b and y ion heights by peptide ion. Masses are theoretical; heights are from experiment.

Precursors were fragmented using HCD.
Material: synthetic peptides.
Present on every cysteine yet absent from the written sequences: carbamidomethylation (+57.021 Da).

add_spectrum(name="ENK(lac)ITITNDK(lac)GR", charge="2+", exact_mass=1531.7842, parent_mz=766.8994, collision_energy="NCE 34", mz=[175.12, 232.14, 244.09, 432.26, 438.23, 444.21, 547.28, 557.29, 658.34, 661.33, 762.37, 875.46, 976.51, 1089.59, 1289.71, 1358.68], RelativeIntensity=[81, 49, 15, 147, 7, 338, 28, 14, 15, 97, 409, 243, 1000, 365, 52, 11], ion=["y1", "y2", "b2", "y3", "y7++", "b3", "y4", "b4", "b5", "y5", "y6", "y7", "y8", "y9", "y10", "b11"])

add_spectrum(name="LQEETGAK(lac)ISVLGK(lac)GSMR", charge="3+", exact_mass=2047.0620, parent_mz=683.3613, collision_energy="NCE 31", mz=[175.12, 242.15, 306.16, 325.67, 354.18, 371.19, 393.19, 410.72, 450.21, 460.26, 465.23, 500.24, 521.77, 560.31, 565.29, 601.28, 650.33, 658.30, 671.37, 707.35, 729.34, 820.43, 828.45, 919.50, 929.46, 1006.53, 1042.54, 1119.62, 1129.57, 1228.64, 1319.74, 1341.73, 1447.79], RelativeIntensity=[107, 219, 30, 26, 37, 72, 53, 127, 386, 4, 254, 65, 15, 4, 27, 38, 142, 44, 20, 1000, 148, 596, 6, 161, 203, 382, 21, 179, 21, 13, 6, 4, 4], ion=["y1", "b2", "y2", "y5++", "y6++", "b3", "y3", "y7++", "y4", "y8++", "b8++", "b4", "b9++", "y10++", "b10++", "b5", "y5", "b6", "b12++", "y6", "b7", "y7", "b15++", "y8", "b8", "y9", "b9", "y10", "b10", "b11", "y11", "b12", "y13"])

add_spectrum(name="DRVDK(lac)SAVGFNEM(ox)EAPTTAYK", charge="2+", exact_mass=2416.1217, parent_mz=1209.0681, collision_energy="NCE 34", mz=[147.11, 272.14, 310.18, 381.21, 482.26, 486.23, 680.36, 686.35, 751.40, 773.38, 844.42, 943.48, 1000.51, 1147.57, 1261.62, 1390.66], RelativeIntensity=[492, 134, 677, 469, 468, 1000, 918, 269, 236, 204, 333, 725, 269, 362, 239, 238], ion=["y1", "b2", "y2", "y3", "y4", "b4", "y6", "b5", "y7", "b6", "b7", "b8", "b9", "b10", "b11", "b12"])

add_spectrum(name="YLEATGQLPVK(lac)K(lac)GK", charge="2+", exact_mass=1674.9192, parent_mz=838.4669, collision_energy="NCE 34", mz=[147.11, 204.13, 277.15, 404.25, 406.20, 477.23, 578.28, 604.37, 763.36, 800.49, 913.57, 1041.63, 1098.65, 1199.70, 1270.74, 1399.78], RelativeIntensity=[84, 125, 377, 309, 175, 54, 23, 266, 32, 1000, 247, 47, 239, 176, 93, 71], ion=["y1", "y2", "b2", "y3", "b3", "b4", "b5", "y4", "b7", "y6", "y7", "y8", "y9", "y10", "y11", "y12"])

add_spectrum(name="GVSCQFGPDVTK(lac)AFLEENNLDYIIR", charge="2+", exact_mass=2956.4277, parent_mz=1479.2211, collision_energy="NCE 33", mz=[157.10, 175.12, 244.13, 288.20, 401.29, 564.35, 674.81, 679.38, 736.31, 792.46, 906.50, 1020.55, 1149.59, 1278.63, 1391.72, 1538.78, 1609.82, 1809.94, 1910.99], RelativeIntensity=[74, 406, 126, 336, 215, 1000, 68, 319, 97, 139, 101, 343, 481, 644, 436, 605, 604, 195, 313], ion=["b2", "y1", "b3", "y2", "y3", "y4", "b12++", "y5", "b7", "y6", "y7", "y8", "y9", "y10", "y11", "y12", "y13", "y14", "y15"])

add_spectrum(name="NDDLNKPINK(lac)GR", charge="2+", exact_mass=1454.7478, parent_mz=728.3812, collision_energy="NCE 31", mz=[175.12, 230.08, 232.14, 345.10, 378.72, 399.19, 432.26, 442.77, 458.19, 499.79, 546.30, 556.33, 572.23, 613.85, 659.38, 671.36, 756.44, 797.38, 884.53, 910.46, 998.57, 1111.66, 1224.62, 1226.69], RelativeIntensity=[499, 273, 70, 410, 16, 10, 28, 42, 110, 22, 88, 51, 64, 141, 16, 11, 1000, 15, 185, 10, 189, 24, 10, 28], ion=["y1", "b2", "y2", "b3", "y6++", "b7++", "y3", "y7++", "b4", "y8++", "y4", "y9++", "b5", "y10++", "y5", "y11++", "y6", "b7", "y7", "b8", "y8", "y9", "b10", "y10"])

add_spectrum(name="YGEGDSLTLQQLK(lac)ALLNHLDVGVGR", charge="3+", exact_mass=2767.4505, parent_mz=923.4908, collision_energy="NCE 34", mz=[175.12, 221.09, 232.14, 331.21, 350.13, 388.23, 407.16, 426.74, 483.76, 487.30, 522.18, 540.30, 596.84, 602.33, 609.22, 632.36, 715.41, 732.42, 788.96, 823.35, 852.47, 852.99, 917.02, 966.51, 973.56, 1024.09, 1079.60, 1124.14, 1192.55, 1192.68, 1210.17, 1263.72, 1463.83, 1576.92, 1704.98, 1833.03], RelativeIntensity=[182, 492, 215, 57, 163, 448, 102, 152, 98, 1000, 221, 87, 71, 422, 67, 88, 356, 210, 147, 51, 499, 117, 201, 826, 199, 213, 729, 80, 50, 571, 51, 842, 583, 199, 139, 115], ion=["y1", "b2", "y2", "y3", "b3", "y4", "b4", "y8++", "y9++", "y5", "b5", "y10++", "y11++", "y6", "b6", "y12++", "y7", "y13++", "y14++", "b8", "y8", "y15++", "y16++", "y9", "y17++", "y18++", "y10", "y20++", "b11", "y11", "y22++", "y12", "y13", "y14", "y15", "y16"])

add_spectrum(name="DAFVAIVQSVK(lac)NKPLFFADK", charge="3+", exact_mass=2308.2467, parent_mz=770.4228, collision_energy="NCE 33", mz=[147.11, 187.07, 262.14, 333.18, 334.14, 419.23, 433.21, 480.25, 504.25, 617.33, 627.31, 640.36, 689.89, 716.40, 733.41, 740.40, 797.44, 837.45, 846.97, 903.51, 939.03, 965.55, 988.56, 989.05, 1062.10, 1079.59, 1097.62, 1279.70, 1378.77, 1465.80, 1593.86, 1692.93], RelativeIntensity=[116, 390, 199, 232, 1000, 8, 241, 250, 220, 55, 147, 97, 72, 17, 216, 52, 181, 634, 446, 221, 465, 158, 168, 185, 31, 306, 12, 381, 144, 302, 92, 33], ion=["y1", "b2", "y2", "y3", "b3", "y7++", "b4", "y4", "b5", "b6", "y5", "y10++", "y11++", "b7", "y12++", "y6", "y13++", "y7", "y14++", "y15++", "y16++", "y8", "y17++", "b17++", "y18++", "y9", "y19++", "y10", "y11", "y12", "y13", "y14"])

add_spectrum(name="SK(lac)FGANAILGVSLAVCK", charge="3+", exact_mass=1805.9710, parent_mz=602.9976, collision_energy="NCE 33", mz=[147.11, 288.16, 339.17, 374.68, 435.22, 516.28, 563.28, 677.33, 748.36, 833.45, 861.45, 1031.55], RelativeIntensity=[178, 207, 99, 167, 115, 78, 104, 219, 1000, 234, 199, 65], ion=["y1", "b2", "b6++", "b7++", "b3", "b10++", "b5", "b6", "b7", "y8", "b8", "b10"])

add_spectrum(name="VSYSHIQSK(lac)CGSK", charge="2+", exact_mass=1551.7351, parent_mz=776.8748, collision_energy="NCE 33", mz=[147.11, 187.11, 234.14, 291.17, 574.26, 687.35, 815.40, 1102.55], RelativeIntensity=[480, 308, 329, 785, 1000, 595, 260, 227], ion=["y1", "b2", "y2", "y3", "b5", "b6", "b7", "b9"])